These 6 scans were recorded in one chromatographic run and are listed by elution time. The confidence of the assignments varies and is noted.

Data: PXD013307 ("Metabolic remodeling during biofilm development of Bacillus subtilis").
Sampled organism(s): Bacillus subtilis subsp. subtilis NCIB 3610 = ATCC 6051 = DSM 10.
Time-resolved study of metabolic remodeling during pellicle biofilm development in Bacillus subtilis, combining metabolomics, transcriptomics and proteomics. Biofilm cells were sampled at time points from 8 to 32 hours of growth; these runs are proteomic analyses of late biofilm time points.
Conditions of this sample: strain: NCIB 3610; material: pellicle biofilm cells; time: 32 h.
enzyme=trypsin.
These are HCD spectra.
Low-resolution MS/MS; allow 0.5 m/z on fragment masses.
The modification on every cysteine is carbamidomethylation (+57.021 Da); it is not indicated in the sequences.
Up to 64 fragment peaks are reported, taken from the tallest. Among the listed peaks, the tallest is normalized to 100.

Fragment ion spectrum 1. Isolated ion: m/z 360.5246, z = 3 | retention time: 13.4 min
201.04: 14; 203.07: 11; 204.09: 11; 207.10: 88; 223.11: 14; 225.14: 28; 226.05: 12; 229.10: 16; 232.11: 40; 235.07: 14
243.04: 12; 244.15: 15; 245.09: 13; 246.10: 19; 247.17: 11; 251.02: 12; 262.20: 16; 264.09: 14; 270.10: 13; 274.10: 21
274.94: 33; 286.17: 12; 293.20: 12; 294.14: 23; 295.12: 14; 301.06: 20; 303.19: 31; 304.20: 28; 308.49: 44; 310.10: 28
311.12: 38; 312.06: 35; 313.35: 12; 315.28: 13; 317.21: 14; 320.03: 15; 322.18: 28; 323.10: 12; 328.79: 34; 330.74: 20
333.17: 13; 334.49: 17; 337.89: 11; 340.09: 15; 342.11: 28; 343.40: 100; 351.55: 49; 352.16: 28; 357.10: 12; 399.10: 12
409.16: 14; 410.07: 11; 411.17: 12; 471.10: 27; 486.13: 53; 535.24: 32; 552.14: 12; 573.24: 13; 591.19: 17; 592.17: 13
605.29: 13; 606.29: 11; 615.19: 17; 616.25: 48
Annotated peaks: nothing assigned
Leading candidate: unknown

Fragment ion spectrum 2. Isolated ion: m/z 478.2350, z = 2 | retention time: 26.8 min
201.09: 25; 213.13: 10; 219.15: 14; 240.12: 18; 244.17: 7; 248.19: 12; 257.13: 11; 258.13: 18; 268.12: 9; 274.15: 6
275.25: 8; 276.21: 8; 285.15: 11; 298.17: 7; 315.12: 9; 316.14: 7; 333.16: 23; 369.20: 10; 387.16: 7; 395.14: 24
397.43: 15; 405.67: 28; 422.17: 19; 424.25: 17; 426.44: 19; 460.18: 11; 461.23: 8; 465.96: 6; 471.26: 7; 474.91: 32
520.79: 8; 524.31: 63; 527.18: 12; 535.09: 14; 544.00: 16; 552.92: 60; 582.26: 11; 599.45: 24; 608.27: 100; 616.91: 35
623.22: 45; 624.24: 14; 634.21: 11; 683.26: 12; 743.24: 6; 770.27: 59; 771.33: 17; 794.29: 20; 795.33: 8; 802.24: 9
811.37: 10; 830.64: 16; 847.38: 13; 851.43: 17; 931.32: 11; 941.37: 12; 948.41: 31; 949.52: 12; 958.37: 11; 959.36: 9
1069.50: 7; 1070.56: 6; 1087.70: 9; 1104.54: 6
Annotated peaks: 395.14 (y3 +GYR), 524.31 (y4 +E), 623.22 (y5 +V), 770.27 (y6 +F), 333.16 (b3 +NAF), 315.12 (b3-H2O), 624.24 (y5 isotope), 771.33 (y6 isotope)
Leading candidate: NAFVEGYR - 0.80

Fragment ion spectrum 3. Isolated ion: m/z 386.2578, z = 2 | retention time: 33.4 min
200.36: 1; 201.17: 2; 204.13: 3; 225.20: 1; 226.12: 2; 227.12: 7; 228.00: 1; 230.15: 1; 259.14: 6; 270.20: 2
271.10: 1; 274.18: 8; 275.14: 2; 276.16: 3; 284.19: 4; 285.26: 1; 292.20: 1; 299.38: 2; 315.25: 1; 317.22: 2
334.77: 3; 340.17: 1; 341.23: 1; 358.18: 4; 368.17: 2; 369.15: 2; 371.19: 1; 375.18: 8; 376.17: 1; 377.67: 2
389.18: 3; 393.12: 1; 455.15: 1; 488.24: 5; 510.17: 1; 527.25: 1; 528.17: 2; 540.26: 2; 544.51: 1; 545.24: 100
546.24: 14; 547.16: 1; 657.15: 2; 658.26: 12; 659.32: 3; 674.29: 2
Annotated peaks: 276.16 (y2 +TR), 375.18 (y3 +V), 488.24 (y4 +I), 545.24 (y5 +G), 658.26 (y6 +I), 227.12 (b2 +LI), 284.19 (b3 +G), 259.14 (y2-NH3), 358.18 (y3-NH3), 528.17 (y5-NH3), 376.17 (y3 isotope), 546.24 (y5 isotope), 659.32 (y6 isotope)
Leading candidate: LIGIVTR - 0.95
Mods: none
Elemental formula: C35H66N10O9
Calculated mass: 770.5014 Da
Mass error: -0.5 ppm
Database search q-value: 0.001

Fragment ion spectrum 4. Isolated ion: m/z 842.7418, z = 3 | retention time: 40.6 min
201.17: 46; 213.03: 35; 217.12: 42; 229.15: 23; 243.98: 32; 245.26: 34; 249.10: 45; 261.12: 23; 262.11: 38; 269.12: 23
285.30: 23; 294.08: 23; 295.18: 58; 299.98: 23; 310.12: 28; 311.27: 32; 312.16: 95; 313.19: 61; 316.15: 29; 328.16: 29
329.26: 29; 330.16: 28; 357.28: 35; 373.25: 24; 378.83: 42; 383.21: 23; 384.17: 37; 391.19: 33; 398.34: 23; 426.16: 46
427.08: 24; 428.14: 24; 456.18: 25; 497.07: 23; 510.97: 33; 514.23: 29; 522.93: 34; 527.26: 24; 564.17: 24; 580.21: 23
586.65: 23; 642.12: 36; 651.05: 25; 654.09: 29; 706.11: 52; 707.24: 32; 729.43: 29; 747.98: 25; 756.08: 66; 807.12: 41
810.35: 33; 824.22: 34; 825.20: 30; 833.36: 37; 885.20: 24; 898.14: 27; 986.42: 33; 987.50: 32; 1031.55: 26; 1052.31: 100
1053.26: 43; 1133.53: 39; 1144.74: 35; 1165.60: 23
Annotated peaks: nothing assigned
Leading candidate: unidentified

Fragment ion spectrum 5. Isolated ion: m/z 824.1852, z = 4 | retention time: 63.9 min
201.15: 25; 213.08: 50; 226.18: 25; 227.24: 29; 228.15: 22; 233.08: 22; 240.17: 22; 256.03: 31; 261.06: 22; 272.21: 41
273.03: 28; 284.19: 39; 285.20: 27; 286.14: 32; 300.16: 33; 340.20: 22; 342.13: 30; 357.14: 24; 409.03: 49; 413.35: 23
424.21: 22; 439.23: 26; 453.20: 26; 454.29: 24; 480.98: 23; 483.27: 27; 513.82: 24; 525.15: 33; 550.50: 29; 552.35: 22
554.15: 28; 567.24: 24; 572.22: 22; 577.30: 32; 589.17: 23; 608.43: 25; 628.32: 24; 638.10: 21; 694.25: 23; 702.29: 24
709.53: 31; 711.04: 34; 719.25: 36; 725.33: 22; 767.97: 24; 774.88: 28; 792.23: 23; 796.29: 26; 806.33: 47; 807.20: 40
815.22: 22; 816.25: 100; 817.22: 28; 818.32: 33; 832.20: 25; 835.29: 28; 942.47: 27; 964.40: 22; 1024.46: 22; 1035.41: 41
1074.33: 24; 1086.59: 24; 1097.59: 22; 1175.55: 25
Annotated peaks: 577.30 (y5), 719.25 (y7 +AA), 816.25 (y8 +P), 340.20 (b3 +LPE), 453.20 (b4 +L), 552.35 (b5 +V), 702.29 (y7-NH3), 817.22 (y8 isotope)
Leading candidate: LPELVLIGIEPENRLDEYTPWPAASLSDR - 0.90
Mods: none
Elemental formula: C149H233N37O47
Calculated mass: 3292.6980 Da
Mass error: +4.2 ppm
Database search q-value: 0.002

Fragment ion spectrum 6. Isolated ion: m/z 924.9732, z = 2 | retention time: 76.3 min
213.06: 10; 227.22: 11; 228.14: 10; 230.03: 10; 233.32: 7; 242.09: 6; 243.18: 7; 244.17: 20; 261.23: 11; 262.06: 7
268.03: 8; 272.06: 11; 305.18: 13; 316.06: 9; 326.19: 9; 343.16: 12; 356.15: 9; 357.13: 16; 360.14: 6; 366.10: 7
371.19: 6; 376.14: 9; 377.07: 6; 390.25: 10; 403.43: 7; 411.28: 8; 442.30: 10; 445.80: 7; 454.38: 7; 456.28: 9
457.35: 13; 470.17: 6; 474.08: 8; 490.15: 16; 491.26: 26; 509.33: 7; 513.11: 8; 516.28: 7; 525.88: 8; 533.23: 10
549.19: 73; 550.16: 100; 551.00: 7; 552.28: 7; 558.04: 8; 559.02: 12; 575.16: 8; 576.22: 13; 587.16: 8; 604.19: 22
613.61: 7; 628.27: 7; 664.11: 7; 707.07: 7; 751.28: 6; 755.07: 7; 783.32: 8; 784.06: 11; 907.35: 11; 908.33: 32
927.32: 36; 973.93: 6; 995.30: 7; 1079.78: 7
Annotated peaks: nothing assigned
Leading candidate: no reliable match